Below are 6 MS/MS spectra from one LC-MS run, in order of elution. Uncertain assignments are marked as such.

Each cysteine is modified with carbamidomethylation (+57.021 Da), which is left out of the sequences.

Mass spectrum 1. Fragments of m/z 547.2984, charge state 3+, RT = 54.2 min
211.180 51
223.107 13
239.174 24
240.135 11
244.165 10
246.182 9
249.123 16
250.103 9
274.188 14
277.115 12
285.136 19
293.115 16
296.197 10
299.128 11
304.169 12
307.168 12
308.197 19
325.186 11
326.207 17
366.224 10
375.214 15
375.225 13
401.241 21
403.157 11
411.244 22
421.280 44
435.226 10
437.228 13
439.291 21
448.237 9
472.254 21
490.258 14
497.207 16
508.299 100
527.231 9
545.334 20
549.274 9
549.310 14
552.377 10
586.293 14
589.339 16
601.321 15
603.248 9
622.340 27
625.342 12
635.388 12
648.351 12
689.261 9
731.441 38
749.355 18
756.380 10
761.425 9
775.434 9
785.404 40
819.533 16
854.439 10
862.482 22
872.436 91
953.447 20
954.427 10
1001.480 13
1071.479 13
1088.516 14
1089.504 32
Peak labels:
- a2, 211.180
- b2, 239.174
- y2, 274.188
- b3-H2O, 308.197
- b3, 326.207
- internal-SLLS, 401.241
- y3, 411.244
- b4-H2O, 421.280
- b4, 439.291
- y4, 508.299
- b5, 552.377
- y5, 622.340
- y6, 785.404
- y7, 872.436
- y8, 1001.480
- y9-NH3, 1071.479
- y9, 1088.516
ID: (+26)-IVSLLSESYNPHVR (confidence 90%)
PTMs: an acetaldehyde adduct on the N-terminus
Theoretical neutral mass: 1638.8730 Da
Mass error: +0.3 ppm
Matched intensity: 45%
Observed mass: 1638.873 Da

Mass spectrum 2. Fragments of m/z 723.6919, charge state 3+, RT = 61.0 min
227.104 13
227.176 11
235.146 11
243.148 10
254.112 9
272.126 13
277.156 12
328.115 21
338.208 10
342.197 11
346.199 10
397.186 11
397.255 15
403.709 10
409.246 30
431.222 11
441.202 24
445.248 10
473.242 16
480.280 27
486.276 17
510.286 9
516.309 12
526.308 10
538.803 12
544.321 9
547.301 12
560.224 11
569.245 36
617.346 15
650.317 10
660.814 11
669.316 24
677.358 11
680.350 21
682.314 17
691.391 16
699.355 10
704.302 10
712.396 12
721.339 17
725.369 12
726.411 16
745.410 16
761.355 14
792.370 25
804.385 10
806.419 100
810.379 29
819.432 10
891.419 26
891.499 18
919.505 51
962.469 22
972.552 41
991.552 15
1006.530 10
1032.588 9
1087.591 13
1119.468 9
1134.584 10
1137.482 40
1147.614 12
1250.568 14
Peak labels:
- internal-LI, 227.176
- b2-H2O, 254.112
- b2, 272.126
- internal-PDD, 328.115
- y5(2+), 346.199
- y3, 397.255
- y6(2+), 403.709
- y4, 544.321
- b10(2+), 569.245
- y11(2+), 680.350
- b6, 682.314
- y5, 691.391
- b7-H2O, 792.370
- y6, 806.419
- b7, 810.379
- y7, 919.505
- y8, 1032.588
- b10-H2O, 1119.468
- b10, 1137.482
- y9, 1147.614
- b11, 1250.568
ID: (ac)-TQTTHAQPDDLIDFFHLK (confidence 85%)
PTMs: acetylation on the N-terminus
Molecular formula: C98H145N25O31
Theoretical neutral mass: 2168.0538 Da
Mass error: +0.0 ppm
Matched intensity: 43%
Observed mass: 2168.054 Da

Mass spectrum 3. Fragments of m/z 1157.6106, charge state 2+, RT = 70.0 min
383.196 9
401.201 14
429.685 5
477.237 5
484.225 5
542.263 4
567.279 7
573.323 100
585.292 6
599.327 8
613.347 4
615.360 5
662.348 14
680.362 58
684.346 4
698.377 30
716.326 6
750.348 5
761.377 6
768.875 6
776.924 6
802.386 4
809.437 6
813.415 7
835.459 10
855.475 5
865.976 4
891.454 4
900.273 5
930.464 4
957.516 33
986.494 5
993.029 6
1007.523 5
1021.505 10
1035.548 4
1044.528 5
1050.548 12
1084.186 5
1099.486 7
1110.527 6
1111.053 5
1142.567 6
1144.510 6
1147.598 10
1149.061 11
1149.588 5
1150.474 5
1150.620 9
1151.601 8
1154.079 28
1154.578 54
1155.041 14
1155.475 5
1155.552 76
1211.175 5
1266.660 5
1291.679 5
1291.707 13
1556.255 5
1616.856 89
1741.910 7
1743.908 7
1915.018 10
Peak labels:
- b4-H2O, 383.196
- b4, 401.201
- b6-H2O, 567.279
- y5, 573.323
- b6, 585.292
- b7-H2O, 680.362
- b7, 698.377
- y7, 835.459
- y17(2+), 957.516
- y18(2+), 993.029
- y9, 1050.548
- b11, 1151.601
- y11, 1291.679
- y14, 1616.856
- b16, 1741.910
ID: (ac)-LSSAPSLPEVQLSQYVPSLEK (confidence 35%)
Observed mass: 2313.207 Da

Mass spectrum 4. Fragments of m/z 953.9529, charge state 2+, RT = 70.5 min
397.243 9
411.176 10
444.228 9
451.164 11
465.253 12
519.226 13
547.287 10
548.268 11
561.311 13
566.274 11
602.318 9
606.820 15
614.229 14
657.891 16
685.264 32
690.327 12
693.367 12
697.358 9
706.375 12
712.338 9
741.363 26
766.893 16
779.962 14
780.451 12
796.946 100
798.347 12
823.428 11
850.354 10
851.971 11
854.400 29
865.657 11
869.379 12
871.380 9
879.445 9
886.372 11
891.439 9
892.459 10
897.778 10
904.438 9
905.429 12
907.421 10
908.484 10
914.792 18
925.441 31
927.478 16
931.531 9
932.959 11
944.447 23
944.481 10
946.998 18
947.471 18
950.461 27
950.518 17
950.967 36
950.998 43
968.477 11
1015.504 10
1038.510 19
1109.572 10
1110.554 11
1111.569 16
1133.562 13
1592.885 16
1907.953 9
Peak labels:
- b4, 451.164
- y5, 547.287
- b5, 614.229
- b6, 685.264
- b7, 798.347
- y8, 854.400
- b8, 869.379
- y9-H2O, 907.421
- y9, 925.441
- y10, 1038.510
- y11, 1109.572
ID: (ac)-YGGMYALALAYSGTANNK (confidence 40%)
Observed mass: 1905.891 Da

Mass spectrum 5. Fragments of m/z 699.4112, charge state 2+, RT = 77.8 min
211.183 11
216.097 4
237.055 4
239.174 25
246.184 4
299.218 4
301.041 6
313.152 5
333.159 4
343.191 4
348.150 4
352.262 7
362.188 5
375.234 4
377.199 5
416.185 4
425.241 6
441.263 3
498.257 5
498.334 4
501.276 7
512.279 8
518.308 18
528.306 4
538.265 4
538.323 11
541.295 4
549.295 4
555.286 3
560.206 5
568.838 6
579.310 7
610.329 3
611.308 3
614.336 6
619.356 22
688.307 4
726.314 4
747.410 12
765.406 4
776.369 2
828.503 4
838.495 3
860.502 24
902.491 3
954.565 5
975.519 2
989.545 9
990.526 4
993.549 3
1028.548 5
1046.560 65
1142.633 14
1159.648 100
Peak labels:
- a2, 211.183
- b2, 239.174
- b3, 352.262
- y4-NH3, 501.276
- y4, 518.308
- b5, 538.323
- y5, 619.356
- y6, 747.410
- y7, 860.502
- y8, 989.545
- y9-H2O, 1028.548
- y9, 1046.560
- y10-NH3, 1142.633
- y10, 1159.648
ID: (+26)-LVLGELQTPFVR (confidence 85%)
PTMs: an acetaldehyde adduct on the N-terminus
Theoretical neutral mass: 1396.8078 Da
Mass error: +0.0 ppm
Matched intensity: 66%
Observed mass: 1396.808 Da

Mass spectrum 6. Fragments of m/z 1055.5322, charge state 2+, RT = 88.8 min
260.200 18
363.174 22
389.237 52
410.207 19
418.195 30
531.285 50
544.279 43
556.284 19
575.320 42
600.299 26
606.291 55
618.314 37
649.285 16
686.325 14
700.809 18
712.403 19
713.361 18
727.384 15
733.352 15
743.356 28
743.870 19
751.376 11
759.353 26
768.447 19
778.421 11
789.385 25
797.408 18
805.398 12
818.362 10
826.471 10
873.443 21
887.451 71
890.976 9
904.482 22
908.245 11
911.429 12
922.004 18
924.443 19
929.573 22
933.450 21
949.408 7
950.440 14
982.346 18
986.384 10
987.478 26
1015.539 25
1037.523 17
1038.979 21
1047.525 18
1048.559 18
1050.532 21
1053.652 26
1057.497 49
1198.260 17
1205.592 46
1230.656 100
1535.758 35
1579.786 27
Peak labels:
- y2, 260.200
- y3, 389.237
- b3, 418.195
- b4, 531.285
- y4, 575.320
- b5-H2O, 600.299
- b5, 618.314
- b8-H2O, 887.451
- y10, 1205.592
- b14, 1535.758
- y14, 1579.786
ID: (+26)-DYLLSSTVSDTLDVWELK (confidence 40%)
Observed mass: 2109.050 Da

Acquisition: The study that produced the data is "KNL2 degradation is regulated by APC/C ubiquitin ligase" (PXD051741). Organism of origin: Arabidopsis thaliana. Recorded for this sample: extract: IgG bead affinity purification, in-gel tryptic digest. The protease used was trypsin. Instrument of acquisition: maXis.